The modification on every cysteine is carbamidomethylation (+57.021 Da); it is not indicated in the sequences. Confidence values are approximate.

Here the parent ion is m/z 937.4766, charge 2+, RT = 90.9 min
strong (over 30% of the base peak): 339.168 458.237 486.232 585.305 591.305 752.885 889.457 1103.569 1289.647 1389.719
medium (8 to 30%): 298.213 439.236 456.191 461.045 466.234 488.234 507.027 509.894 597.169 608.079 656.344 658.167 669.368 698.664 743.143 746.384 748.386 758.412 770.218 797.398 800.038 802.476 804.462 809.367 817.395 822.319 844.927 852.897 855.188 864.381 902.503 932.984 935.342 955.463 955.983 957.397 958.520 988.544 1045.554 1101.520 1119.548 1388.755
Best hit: LQ(-nh3)GGFVWDWVDQSLIK
Reliability: 35%
Annotated peaks: 339.168 (b4+), 458.237 (a5+), 486.232 (b5+), 585.305 (b6+), 802.476 (y7+), 988.544 (y8+), 1103.569 (y9+), 1289.647 (y10+)

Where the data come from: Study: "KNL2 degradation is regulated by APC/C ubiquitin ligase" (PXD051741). Sample source (organism): Arabidopsis thaliana. The enzyme used for digestion was trypsin. The experiment used maXis as its mass spectrometer.